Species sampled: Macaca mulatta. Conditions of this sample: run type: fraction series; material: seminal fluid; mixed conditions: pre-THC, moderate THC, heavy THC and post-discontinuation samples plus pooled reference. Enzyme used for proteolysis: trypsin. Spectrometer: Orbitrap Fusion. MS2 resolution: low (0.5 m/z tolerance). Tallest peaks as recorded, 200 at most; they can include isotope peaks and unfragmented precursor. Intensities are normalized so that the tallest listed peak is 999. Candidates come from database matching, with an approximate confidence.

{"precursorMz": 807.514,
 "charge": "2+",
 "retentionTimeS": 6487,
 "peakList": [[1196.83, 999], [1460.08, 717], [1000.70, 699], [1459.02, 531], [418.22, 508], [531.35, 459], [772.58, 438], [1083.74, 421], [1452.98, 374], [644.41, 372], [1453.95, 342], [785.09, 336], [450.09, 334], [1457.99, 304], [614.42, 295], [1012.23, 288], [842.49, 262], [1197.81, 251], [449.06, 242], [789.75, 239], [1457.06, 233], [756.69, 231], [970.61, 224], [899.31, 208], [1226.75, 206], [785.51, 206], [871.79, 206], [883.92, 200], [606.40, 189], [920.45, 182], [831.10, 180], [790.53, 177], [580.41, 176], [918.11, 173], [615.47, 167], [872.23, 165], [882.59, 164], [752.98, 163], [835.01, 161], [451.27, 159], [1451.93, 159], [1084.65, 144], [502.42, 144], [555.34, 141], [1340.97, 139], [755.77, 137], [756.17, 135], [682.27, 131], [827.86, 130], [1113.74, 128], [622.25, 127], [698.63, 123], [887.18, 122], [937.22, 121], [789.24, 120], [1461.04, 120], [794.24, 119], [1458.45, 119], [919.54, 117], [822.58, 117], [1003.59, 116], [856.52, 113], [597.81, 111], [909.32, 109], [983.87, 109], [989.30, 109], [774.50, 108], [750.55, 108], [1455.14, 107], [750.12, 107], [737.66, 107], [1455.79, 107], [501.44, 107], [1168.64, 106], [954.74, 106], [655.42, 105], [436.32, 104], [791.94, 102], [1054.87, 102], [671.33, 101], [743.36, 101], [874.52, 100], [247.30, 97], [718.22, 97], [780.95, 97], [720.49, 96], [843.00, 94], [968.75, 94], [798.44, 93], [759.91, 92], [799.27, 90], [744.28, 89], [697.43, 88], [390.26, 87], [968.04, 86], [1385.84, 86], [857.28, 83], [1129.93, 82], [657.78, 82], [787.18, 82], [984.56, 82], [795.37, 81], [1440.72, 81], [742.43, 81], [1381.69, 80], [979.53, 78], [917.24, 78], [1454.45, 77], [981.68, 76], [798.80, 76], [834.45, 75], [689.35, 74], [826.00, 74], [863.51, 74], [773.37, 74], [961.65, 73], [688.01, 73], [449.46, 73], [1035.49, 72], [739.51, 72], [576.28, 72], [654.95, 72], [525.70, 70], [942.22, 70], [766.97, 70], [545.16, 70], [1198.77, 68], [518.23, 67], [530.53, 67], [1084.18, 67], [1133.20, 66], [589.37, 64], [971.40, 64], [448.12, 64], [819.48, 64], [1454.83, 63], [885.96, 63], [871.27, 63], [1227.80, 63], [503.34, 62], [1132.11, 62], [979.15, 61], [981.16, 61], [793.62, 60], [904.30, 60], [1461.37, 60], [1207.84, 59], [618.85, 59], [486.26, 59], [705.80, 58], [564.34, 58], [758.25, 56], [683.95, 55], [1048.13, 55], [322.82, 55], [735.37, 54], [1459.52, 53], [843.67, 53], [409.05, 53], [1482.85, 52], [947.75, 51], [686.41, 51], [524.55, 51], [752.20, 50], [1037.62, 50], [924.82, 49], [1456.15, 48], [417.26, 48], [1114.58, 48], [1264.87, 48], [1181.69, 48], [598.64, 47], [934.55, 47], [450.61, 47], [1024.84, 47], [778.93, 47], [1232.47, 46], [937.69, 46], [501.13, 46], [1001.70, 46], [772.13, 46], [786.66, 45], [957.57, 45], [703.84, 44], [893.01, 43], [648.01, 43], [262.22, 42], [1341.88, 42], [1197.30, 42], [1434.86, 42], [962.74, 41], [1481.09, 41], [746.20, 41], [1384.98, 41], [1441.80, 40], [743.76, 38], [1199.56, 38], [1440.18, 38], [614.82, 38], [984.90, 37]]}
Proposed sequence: [TMTpro]-ILLQVEILNVR, probability 99%
Chemical formula: C68[13C]7H133N17[15N]2O19 | Intensity explained: 24% | Bond coverage: 9 of 10 | Observed mass: 1613.013 Da | Stretches of unproven order: V10-R11
Identified fragments:
* 1196.83 = y10
* 1000.70 = b6
* 418.22 = b1
* 531.35 = b2
* 772.58 = b4
* 1083.74 = y9
* 644.41 = b3
* 614.42 = y5
* 842.49 = y7
* 970.61 = y8
* 1226.75 = b8
* 871.79 = b5
* 1340.97 = b9
* 1113.74 = b7
* 501.44 = y4
* 743.36 = y6
* 798.44 = p-H2O++
* 390.26 = a1
* 1227.80 = b8 isotope
* 1114.58 = b7 isotope
* 1001.70 = b6 isotope
* 1341.88 = b9 isotope